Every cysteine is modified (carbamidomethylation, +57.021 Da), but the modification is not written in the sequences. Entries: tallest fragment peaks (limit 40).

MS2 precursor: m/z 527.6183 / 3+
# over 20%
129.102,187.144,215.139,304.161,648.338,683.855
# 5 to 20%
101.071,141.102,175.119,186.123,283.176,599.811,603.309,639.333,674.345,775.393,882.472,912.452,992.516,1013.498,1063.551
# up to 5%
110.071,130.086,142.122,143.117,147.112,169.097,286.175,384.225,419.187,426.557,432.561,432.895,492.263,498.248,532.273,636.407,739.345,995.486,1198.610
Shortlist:
1. TIAPGKTHTAAIDER, 99%
Modifications: none
Calculated monoisotopic mass: 1579.8318 Da
Precursor mass error: +0.8 ppm
Bonds covered: 12 of 14
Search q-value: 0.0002
From protein: Serine/threonine-protein kinase Nek9 (NEK9, Q8TD19)
Residues: 601-615
Species: Homo sapiens
Neutral mass: 1579.833 Da
Interpreted peaks:
imm(H)	110.07
AP-28 internal	141.10
AP internal	169.10
y1	175.12
GK internal	186.12
a2	187.14
b2	215.14
PGK internal	283.18
b3	286.18
y2	304.16
PGKT internal	384.23
y3	419.19
y12^3+	432.56
y12^3+ iso1	432.90
y9-18^2+	498.25
y4	532.27
y11^2+	599.81
y5	603.31
y12-18^2+	639.33
y12^2+	648.34
y6	674.35
y13^2+	683.86
y7	775.39
y8	912.45
y9-18	995.49
y9	1013.50
y11	1198.61

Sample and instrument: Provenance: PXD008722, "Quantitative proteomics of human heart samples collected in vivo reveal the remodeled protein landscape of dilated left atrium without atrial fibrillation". Sampled organism(s): Homo sapiens. Recorded for this sample: material: right atrium biopsy; clinical group: mitral valve regurgitation; fraction: 9. Digestion: trypsin. For these measurements the instrument was Q Exactive and fragmentation was done by HCD.